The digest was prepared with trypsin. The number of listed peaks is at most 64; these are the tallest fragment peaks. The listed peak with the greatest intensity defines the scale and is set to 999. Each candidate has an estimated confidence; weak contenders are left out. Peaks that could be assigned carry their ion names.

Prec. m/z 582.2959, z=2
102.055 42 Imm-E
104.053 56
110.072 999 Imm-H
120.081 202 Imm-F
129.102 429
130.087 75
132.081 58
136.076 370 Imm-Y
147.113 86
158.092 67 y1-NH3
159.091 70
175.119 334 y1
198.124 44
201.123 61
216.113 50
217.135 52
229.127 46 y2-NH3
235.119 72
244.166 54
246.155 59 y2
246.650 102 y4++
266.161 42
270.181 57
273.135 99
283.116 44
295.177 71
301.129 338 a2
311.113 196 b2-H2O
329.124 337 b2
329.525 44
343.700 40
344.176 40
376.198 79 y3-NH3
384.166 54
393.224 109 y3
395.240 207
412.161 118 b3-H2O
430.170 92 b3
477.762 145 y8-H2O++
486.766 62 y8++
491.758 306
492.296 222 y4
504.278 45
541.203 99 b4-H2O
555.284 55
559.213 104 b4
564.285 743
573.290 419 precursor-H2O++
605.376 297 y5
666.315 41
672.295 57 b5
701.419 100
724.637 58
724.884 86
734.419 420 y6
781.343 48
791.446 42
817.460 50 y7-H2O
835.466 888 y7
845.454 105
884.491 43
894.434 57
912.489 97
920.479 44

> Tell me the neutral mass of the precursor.
Applying (m/z − 1.00728) × 2 yields 1162.577 Da.

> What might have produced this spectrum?
[Formyl]-YHTEIVFAR
Probability correct: 90%

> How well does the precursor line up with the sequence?
m/z calculated: 582.2958. Resulting error: +0.1 ppm.

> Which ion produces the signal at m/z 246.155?
m/z 246.155 = y2; the last 2 residues (AR), charge 1+.